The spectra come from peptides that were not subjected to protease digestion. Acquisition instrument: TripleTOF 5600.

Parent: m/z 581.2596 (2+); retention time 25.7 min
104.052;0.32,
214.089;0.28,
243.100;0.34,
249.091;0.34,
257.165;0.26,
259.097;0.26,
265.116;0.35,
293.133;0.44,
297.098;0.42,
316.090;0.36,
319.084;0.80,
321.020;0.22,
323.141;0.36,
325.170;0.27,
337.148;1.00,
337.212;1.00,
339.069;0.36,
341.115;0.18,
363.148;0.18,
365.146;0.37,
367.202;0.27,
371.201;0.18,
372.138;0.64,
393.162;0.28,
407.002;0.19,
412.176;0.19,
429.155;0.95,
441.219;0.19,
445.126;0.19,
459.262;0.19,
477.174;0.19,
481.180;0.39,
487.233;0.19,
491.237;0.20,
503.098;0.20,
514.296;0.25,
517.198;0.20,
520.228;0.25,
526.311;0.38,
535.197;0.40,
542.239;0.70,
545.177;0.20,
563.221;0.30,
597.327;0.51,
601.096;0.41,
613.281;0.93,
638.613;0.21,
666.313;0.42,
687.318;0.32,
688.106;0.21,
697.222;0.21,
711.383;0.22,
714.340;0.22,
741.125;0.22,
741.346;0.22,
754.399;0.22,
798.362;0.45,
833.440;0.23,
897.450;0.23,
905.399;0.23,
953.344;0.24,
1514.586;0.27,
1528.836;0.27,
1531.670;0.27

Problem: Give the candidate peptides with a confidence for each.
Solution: [Acetyl]-AEEGIAAGGVMD
Reliability: 0.99

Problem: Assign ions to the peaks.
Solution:
ion	m/z
immonium M	104.05
b2+	243.10
b3+	372.14
b4+	429.16
b5+	542.24
b6+	613.28
b7-H2O+	666.31
b8+	741.35
b9+	798.36
b10+	897.45

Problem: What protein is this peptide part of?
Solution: Small ribosomal subunit protein eS12 (RPS12, P25398), residues 2 to 13.

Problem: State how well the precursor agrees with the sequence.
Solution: A theoretical m/z of 581.2583 puts the error at +2.3 ppm.

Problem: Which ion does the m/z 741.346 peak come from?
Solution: The peak at m/z 741.346 comes from b8+, that is, the first 8 residues (AEEGIAAG), charge 1+.